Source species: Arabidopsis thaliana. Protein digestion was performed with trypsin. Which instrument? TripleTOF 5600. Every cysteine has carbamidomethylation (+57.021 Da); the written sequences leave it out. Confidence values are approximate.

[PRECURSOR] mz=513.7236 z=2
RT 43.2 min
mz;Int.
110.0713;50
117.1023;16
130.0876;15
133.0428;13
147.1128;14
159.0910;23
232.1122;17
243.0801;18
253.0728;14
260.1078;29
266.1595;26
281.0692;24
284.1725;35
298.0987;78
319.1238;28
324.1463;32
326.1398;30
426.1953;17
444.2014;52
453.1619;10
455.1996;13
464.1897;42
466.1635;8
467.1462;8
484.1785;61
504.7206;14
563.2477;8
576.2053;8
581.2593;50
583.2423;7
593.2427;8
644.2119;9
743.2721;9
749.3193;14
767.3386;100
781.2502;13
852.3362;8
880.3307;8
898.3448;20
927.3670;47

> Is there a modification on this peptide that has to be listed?
No, nothing to report.

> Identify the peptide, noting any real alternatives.
VCWHCHK
Confidence: 99%

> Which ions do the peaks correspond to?
110.0713: immonium H; 130.0876: y1-NH3; 133.0428: immonium C(cam); 147.1128: y1; 159.0910: immonium W; 232.1122: a2; 260.1078: b2; 266.1595: y2-H2O; 284.1725: y2; 298.0987: HC internal; 324.1463: WH internal; 444.2014: y3; 464.1897: y6++; 484.1785: CWH internal; 504.7206: precursor-H2O++; 563.2477: y4-H2O; 581.2593: y4; 583.2423: b4; 743.2721: b5; 767.3386: y5; 852.3362: a6; 880.3307: b6; 927.3670: y6

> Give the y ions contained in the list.
y1, y2, y3, y4, y5 and y6.